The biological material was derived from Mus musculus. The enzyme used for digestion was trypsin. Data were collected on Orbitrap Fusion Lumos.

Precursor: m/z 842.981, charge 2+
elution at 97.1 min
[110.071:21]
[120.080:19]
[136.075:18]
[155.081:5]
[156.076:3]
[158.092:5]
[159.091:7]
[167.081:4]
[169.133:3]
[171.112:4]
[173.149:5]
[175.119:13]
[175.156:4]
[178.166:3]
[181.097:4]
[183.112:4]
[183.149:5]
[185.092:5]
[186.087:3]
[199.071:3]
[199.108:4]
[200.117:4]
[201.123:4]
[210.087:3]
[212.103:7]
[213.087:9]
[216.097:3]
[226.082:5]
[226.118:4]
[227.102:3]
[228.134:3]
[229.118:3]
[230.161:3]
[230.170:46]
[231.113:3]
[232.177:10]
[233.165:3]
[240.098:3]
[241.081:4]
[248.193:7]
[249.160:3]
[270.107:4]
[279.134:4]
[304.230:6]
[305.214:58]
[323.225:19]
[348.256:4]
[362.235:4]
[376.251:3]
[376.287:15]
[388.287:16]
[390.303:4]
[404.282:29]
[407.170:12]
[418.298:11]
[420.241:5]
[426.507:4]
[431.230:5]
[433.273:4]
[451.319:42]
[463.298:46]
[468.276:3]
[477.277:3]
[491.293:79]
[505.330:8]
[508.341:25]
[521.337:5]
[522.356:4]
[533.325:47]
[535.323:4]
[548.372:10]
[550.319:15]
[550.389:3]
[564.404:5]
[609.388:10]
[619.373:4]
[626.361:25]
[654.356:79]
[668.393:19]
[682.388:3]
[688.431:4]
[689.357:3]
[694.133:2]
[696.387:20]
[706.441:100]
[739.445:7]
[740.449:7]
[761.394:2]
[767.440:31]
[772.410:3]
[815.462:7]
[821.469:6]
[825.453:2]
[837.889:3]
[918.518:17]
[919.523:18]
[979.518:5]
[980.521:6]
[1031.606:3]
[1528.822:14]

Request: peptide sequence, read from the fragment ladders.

Precursor m/z 842.981 at 2+ works out to 1683.947 Da neutral mass.

In the y series, reading runs from the C-terminus and begins at water plus a proton (19.018):
y1 451.319: +432.301 = K(+304.21)
y2 508.341: +57.022 = G
y3 609.388: +101.047 = T
y4 706.441: +97.053 = P
y5 821.469: +115.028 = D
y6 918.518: +97.049 = P
y7 1031.606: +113.088 = L/I
Delta mass, final y ion to intact peptide (MH+): 653.35 = possibly W + Y, after taking off the terminal +304.21

The b ions, taken from the N-terminus, build up from a proton (1.007):
b1 491.293: +490.286 = W with the terminal +304.21
b2 654.356: +163.063 = Y
b3 767.440: +113.084 = L/I
b5 979.518: +212.078 = possibly D + P

The match is the peptide (+304.21)-WYIPDPTGK(+304.21). Its calculated mass is 1683.948 Da. The masses do not tell L from I, so that choice is not read from the ladders.

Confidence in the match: very strong, 99%
Marked peaks:
ion	m/z
immonium Y	136.075
immonium W	159.091
int(PT-CO)	171.112
int(PT-H2O)	181.097
int(PD-CO)	185.092
int(PT)	199.108
int(PD)	213.087
cleaved tag	305.214
y1	451.319
a1	463.298
b1	491.293
y2	508.341
y3	609.388
a2	626.361
b2	654.356
y4-H2O	688.431
y4	706.441
a3	739.445
b3	767.440
y5	821.469
y6	918.518
y6 isotope	919.523
b5	979.518
y7	1031.606